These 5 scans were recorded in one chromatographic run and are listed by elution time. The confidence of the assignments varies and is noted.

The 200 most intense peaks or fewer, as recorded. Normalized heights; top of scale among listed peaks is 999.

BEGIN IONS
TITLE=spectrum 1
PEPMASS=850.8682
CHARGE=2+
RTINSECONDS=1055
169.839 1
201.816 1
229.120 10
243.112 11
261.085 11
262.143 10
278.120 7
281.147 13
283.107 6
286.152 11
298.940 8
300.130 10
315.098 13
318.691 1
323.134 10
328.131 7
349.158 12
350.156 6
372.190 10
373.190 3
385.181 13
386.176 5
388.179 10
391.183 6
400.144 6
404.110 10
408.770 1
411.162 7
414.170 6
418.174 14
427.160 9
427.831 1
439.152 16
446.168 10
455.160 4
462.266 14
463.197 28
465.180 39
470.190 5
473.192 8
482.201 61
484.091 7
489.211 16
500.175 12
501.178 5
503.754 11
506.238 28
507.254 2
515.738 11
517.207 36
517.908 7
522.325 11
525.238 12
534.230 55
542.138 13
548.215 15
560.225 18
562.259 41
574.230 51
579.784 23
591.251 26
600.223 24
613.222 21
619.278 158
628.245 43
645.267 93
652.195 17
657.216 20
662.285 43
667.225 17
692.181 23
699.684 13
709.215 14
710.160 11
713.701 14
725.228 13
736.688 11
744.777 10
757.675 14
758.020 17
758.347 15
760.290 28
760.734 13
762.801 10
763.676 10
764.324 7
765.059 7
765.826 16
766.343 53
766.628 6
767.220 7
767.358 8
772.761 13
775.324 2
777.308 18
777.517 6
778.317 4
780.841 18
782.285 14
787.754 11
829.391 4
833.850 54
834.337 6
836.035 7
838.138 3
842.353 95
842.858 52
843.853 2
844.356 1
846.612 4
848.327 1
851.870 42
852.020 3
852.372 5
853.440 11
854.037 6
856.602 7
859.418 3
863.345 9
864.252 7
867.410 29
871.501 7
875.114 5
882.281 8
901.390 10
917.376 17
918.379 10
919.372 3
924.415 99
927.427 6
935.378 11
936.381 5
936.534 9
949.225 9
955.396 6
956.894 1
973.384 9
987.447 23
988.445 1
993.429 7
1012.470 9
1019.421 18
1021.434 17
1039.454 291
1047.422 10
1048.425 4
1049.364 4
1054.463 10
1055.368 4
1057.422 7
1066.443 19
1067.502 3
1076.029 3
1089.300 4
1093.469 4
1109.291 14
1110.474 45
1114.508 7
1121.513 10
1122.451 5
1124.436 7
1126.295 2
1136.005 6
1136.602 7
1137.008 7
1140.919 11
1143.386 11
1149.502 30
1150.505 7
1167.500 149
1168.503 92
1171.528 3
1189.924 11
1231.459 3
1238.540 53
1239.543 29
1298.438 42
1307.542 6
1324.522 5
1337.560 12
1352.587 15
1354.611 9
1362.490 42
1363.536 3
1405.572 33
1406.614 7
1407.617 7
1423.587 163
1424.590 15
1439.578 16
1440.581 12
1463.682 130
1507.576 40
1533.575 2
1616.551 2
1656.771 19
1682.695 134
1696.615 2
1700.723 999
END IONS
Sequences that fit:
  YNANAGAN(+0.98)GTFGGQDSR - high, 99%
Modified residues: deamidation on N8
Mass error: +1.9 ppm
Protein: TonB-dependent transporter Oar-like beta-barrel domain-containing protein (Fjoh_3841, A5FD66)
Stretches of unproven order: Y1-A3, G13-D15, S16-R17
Fragment assignments: 261.085 -> b2-NH3, 300.130 -> int NAN, 446.168 -> b4-NH3, 463.197 -> b4, 506.238 -> a5, 517.207 -> b5-NH3, 534.230 -> b5, 562.259 -> y5, 574.230 -> b6-NH3, 591.251 -> b6, 619.278 -> y6, 645.267 -> b7-NH3, 662.285 -> b7, 760.290 -> b8-NH3, 766.343 -> y7, 777.308 -> b8, 778.317 -> b8 M+1, 834.337 -> b9, 842.353 -> precursor-NH3(2+), 842.858 -> precursor-NH3(2+) M+1, 867.410 -> y8, 917.376 -> b10-H2O, 918.379 -> b10-H2O M+1, 924.415 -> y9, 935.378 -> b10, 936.381 -> b10 M+1, 1021.434 -> y10-H2O, 1039.454 -> y10, 1093.469 -> y11-NH3, 1110.474 -> y11, 1122.451 -> b12-NH3, 1149.502 -> y12-H2O, 1150.505 -> y12-H2O M+1, 1167.500 -> y12, 1168.503 -> y12 M+1, 1238.540 -> y13, 1239.543 -> y13 M+1, 1307.542 -> b14-NH3, 1352.587 -> y14, 1406.614 -> y15-NH3, 1407.617 -> y15-NH3 M+1, 1439.578 -> b15, 1440.581 -> b15 M+1, 1700.723 -> precursor

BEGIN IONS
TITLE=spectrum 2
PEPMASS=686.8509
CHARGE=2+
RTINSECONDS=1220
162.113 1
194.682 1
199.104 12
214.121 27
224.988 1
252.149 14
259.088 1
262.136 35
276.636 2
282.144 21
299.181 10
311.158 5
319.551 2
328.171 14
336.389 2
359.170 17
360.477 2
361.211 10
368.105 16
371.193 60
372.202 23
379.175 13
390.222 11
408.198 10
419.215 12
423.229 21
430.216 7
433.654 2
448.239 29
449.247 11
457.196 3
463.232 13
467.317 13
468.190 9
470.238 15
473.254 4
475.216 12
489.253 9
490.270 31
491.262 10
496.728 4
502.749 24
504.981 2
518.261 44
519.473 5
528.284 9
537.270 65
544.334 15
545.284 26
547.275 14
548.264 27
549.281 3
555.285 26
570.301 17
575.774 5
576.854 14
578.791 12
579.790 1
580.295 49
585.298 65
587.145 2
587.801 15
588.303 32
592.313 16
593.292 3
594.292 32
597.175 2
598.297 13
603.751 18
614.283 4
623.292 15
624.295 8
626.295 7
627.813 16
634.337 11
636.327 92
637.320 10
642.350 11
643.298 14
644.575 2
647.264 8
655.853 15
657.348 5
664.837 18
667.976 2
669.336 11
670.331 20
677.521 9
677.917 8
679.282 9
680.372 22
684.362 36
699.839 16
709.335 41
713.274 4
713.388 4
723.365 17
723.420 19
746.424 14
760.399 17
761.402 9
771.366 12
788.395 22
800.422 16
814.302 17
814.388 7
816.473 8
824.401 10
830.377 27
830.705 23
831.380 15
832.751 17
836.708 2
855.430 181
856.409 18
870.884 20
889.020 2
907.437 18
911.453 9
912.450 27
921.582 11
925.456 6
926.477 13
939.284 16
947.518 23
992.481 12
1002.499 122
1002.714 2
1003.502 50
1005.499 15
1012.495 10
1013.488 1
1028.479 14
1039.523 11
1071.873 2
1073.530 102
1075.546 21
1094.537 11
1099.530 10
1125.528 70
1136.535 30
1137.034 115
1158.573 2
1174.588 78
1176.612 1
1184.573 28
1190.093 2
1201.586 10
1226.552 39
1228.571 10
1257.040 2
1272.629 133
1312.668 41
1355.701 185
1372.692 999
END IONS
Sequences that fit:
  TPTAFGNVHSVDK - high, 99%
Modified residues: none
Mass error: +6.5 ppm
Protein: Outer membrane protein beta-barrel domain-containing protein (Fjoh_1311, A5FKD0)
Stretches of unproven order: G6-N7, D12-K13
Fragment assignments: 199.104 -> b2, 262.136 -> y2, 282.144 -> b3-H2O, 361.211 -> y3, 371.193 -> b4, 408.198 -> int GNVH, 419.215 -> y8-H2O(2+), 448.239 -> y4, 463.232 -> b9(2+), 518.261 -> b5, 537.270 -> y10(2+), 547.275 -> b11-H2O(2+), 578.791 -> y11-H2O(2+), 585.298 -> y5, 587.801 -> y11(2+), 627.813 -> y12-NH3(2+), 636.327 -> y12(2+), 684.362 -> y6, 760.399 -> a8, 761.402 -> a8 M+1, 771.366 -> b8-NH3, 788.395 -> b8, 855.430 -> y8, 907.437 -> b9-H2O, 925.456 -> b9, 1002.499 -> y9, 1003.502 -> y9 M+1, 1012.495 -> b10, 1073.530 -> y10, 1094.537 -> b11-NH3, 1174.588 -> y11, 1372.692 -> precursor

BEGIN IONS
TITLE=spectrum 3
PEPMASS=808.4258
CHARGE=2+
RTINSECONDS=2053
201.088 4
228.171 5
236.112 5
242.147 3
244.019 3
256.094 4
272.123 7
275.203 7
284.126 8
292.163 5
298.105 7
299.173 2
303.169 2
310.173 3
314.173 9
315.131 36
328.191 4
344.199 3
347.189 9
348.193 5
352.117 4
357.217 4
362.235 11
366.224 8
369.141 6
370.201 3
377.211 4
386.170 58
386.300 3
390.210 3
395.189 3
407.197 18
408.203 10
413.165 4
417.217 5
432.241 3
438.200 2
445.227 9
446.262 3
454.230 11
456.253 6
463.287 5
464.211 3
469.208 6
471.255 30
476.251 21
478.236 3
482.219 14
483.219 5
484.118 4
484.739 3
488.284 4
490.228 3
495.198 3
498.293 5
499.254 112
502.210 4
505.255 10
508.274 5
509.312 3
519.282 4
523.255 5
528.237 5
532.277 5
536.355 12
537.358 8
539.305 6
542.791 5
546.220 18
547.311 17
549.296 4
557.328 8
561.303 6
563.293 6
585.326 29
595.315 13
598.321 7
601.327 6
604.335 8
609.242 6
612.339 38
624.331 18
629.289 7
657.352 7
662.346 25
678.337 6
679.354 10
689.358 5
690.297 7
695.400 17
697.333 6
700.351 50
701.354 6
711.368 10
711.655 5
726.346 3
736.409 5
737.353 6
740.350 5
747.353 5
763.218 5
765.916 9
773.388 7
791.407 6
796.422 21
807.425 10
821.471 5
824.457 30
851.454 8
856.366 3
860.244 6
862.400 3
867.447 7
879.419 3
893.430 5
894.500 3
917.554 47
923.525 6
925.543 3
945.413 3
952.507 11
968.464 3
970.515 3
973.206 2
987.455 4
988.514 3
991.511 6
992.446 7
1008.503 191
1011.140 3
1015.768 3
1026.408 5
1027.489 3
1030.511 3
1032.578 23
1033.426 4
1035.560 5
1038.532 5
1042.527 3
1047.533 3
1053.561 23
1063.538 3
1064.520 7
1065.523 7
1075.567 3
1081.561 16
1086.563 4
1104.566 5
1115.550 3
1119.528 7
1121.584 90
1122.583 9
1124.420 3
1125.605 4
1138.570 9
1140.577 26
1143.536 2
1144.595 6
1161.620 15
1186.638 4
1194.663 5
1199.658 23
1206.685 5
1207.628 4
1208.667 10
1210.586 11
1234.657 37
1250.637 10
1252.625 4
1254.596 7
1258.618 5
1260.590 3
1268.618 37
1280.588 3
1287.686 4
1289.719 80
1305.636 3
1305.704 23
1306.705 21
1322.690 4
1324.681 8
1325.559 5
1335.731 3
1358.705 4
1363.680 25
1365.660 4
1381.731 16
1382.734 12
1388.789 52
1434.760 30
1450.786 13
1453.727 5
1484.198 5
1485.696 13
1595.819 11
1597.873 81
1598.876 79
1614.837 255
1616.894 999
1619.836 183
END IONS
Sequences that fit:
  SFLQSTTNLDFSKK - fairly high, 85%
Modified residues: none
Mass error: +7.2 ppm
Stretches of unproven order: S1-F2, L3-Q4
Fragment assignments: 275.203 -> y2, 362.235 -> y3, 476.251 -> b4, 509.312 -> y4, 624.331 -> y5, 726.346 -> b13-H2O(2+), 747.353 -> b7-H2O, 851.454 -> y7, 862.400 -> b8-NH3, 879.419 -> b8, 952.507 -> y8, 1035.560 -> y9-H2O, 1053.561 -> y9, 1140.577 -> y10, 1250.637 -> y11-H2O, 1254.596 -> b11, 1381.731 -> y12, 1382.734 -> y12 M+1

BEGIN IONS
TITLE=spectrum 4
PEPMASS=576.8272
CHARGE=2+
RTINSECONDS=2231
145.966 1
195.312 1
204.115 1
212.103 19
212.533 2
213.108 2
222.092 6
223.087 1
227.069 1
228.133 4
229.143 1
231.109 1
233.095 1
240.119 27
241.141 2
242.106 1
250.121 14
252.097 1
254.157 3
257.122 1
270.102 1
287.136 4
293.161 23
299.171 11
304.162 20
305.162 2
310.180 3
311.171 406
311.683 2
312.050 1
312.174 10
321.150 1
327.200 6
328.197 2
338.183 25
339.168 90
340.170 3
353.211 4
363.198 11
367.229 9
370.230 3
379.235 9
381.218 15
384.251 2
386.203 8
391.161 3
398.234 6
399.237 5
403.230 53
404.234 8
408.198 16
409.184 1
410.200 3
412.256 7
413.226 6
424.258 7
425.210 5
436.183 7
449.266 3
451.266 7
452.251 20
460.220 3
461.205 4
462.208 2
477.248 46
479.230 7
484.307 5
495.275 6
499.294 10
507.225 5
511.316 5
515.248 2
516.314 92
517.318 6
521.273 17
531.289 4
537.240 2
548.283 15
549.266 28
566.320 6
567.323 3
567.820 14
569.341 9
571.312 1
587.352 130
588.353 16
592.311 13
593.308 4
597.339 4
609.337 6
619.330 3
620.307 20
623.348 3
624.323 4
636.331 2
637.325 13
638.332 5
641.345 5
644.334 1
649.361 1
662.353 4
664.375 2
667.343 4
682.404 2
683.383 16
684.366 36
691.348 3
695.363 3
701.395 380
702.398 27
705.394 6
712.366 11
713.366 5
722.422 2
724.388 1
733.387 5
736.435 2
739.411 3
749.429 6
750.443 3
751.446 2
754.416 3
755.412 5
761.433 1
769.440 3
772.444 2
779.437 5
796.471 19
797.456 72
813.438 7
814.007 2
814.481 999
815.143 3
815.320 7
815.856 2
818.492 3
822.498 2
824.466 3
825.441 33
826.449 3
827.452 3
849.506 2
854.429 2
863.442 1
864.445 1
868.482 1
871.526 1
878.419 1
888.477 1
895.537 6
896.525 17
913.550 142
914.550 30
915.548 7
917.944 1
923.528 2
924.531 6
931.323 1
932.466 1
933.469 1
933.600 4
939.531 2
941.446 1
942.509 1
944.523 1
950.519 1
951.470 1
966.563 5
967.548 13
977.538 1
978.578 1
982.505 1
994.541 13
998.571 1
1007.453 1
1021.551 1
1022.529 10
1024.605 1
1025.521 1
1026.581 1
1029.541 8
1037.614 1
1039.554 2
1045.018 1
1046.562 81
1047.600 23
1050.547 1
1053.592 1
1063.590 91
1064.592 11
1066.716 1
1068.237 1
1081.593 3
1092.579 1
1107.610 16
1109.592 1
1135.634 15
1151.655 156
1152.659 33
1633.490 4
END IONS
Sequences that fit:
  AN(-17.03)AVLNALVER - medium, 70%
Fragment assignments: 212.103 -> a3, 213.108 -> a3 M+1, 228.133 -> int LN, 287.136 -> y2-NH3, 299.171 -> int LNA, 304.162 -> y2, 305.162 -> y2 M+1, 311.171 -> a4, 312.174 -> a4 M+1, 339.168 -> b4, 340.170 -> b4 M+1, 386.203 -> y3-NH3, 403.230 -> y3, 404.234 -> y3 M+1, 412.256 -> int LNAL, 424.258 -> a5, 452.251 -> b5, 516.314 -> y4, 517.318 -> y4 M+1, 548.283 -> b6-H2O, 549.266 -> b6-NH3, 567.820 -> precursor-H2O(2+), 569.341 -> y5-H2O, 587.352 -> y5, 588.353 -> y5 M+1, 609.337 -> a7, 620.307 -> b7-NH3, 637.325 -> b7, 638.332 -> b7 M+1, 683.383 -> y6-H2O, 684.366 -> y6-NH3, 701.395 -> y6, 702.398 -> y6 M+1, 733.387 -> b8-NH3, 796.471 -> y7-H2O, 797.456 -> y7-NH3, 814.481 -> y7, 895.537 -> y8-H2O, 896.525 -> y8-NH3, 913.550 -> y8, 914.550 -> y8 M+1, 915.548 -> y8 M+2, 1063.590 -> y10-H2O, 1064.592 -> y10-H2O M+1, 1081.593 -> y10

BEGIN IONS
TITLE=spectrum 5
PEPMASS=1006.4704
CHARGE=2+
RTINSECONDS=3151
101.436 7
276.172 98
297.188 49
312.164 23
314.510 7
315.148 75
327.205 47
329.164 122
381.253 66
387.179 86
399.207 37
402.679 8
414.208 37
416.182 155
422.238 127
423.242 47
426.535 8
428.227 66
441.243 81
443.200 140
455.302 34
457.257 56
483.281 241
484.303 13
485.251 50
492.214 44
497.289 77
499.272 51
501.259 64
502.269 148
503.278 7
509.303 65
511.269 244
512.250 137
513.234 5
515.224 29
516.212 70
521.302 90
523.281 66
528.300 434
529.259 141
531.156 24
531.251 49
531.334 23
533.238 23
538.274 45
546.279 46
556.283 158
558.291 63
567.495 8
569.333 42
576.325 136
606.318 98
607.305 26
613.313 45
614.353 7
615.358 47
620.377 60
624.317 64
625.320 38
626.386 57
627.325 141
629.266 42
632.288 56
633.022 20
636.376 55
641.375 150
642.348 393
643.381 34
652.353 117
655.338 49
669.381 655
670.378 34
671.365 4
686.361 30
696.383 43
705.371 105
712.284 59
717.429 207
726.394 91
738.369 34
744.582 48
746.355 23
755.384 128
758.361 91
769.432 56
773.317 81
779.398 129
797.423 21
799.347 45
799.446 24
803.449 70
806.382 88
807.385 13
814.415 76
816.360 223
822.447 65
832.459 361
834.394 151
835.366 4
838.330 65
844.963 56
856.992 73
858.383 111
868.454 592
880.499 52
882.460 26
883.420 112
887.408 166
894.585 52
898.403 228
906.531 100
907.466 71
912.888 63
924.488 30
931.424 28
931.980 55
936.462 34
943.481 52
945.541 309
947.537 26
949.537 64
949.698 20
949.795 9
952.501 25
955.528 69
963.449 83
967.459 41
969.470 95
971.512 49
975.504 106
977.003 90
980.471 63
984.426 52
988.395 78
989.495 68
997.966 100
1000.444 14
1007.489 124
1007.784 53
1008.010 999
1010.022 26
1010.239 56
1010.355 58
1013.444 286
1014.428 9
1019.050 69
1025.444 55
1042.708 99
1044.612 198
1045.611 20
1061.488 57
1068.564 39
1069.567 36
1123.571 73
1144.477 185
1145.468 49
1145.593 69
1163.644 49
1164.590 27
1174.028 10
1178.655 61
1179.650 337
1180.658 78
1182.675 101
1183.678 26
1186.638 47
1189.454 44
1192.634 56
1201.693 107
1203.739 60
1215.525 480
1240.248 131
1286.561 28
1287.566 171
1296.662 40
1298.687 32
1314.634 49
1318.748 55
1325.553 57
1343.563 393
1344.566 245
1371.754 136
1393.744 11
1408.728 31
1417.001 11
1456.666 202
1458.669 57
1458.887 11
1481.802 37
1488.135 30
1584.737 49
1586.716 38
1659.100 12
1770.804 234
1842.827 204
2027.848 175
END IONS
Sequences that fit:
  GIAWGAIGAAMDC(+57.02)YDTALR - high, 99%
Modified residues: carbamidomethylation on C13
Mass error: -1.5 ppm
Stretches of unproven order: G1-A3, Y14-R19
Fragment assignments: 315.148 -> int AWG, 428.227 -> b4, 457.257 -> a5, 485.251 -> b5, 538.274 -> b6-H2O, 556.283 -> b6, 558.291 -> y5-NH3, 641.375 -> a7, 669.381 -> b7, 670.378 -> b7 M+1, 726.394 -> b8, 738.369 -> y6, 769.432 -> a9, 797.423 -> b9, 868.454 -> b10, 898.403 -> y7, 912.888 -> y17-NH3(2+), 997.966 -> precursor-NH3(2+), 1013.444 -> y8, 1144.477 -> y9, 1215.525 -> y10, 1286.561 -> y11, 1325.553 -> y12-H2O, 1343.563 -> y12, 1344.566 -> y12 M+1, 1456.666 -> y13, 1584.737 -> y15, 1770.804 -> y16

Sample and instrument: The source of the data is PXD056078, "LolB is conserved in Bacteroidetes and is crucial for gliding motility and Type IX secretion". The sample was sourced from Flavobacterium johnsoniae. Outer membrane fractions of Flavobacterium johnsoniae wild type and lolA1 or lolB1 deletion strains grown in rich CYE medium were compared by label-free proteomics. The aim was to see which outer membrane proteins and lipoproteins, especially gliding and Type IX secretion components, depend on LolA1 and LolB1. Proteolytic enzyme: trypsin. Note that the instrument was timsTOF Pro.